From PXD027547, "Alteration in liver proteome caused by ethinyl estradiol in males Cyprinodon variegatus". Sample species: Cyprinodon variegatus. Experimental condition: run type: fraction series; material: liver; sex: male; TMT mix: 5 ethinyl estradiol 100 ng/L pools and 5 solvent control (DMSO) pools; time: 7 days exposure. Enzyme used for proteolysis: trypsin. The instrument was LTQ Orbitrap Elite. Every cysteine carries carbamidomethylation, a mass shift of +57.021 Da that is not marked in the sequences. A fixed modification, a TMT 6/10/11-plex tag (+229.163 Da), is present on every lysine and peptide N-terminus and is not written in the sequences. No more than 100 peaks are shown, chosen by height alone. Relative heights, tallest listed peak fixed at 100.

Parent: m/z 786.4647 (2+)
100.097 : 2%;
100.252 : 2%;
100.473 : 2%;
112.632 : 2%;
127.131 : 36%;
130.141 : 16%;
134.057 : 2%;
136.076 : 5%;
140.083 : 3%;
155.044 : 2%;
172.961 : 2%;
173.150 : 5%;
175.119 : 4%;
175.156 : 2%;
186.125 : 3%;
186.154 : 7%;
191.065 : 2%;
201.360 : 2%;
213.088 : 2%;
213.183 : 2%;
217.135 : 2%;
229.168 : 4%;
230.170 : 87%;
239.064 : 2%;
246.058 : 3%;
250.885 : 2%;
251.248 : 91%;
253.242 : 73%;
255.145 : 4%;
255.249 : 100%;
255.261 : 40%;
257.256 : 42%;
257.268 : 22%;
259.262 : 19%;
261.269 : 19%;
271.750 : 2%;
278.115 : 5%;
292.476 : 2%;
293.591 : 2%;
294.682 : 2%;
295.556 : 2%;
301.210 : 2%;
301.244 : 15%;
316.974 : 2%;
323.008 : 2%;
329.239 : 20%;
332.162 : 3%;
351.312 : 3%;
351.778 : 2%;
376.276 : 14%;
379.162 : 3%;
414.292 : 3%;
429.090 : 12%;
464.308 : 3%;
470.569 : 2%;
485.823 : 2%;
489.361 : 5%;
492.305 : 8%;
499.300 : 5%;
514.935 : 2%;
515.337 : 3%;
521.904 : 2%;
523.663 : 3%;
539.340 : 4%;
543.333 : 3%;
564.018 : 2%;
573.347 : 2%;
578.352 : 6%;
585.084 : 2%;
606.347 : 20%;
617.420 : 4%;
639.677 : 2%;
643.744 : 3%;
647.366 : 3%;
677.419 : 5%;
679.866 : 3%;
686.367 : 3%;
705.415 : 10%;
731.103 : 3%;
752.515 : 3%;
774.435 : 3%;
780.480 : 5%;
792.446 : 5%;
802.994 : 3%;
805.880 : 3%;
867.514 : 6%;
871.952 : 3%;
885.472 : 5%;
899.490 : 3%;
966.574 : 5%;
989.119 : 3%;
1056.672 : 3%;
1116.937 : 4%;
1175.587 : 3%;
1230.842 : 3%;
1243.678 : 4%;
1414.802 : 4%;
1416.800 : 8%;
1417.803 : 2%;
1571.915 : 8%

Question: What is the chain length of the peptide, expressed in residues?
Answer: 9 residues long.

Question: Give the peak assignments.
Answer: 376.276 y1+, 489.361 y2+, 617.420 y3+, 780.480 y4+, 867.514 y5+, 966.574 y6+, 329.239 b1+, 492.305 b2+, 606.347 b3+, 705.415 b4+, 792.446 b5+, 774.435 b5-H2O+, 301.244 a1+, 464.308 a2+, 578.352 a3+, 677.419 a4+, 1571.915 parent+, 136.076 immonium Y, 230.170 whole tag, 127.131 reporter ion, 130.141 reporter ion

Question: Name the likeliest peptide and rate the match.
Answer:
* VYNVSYQLK [99%]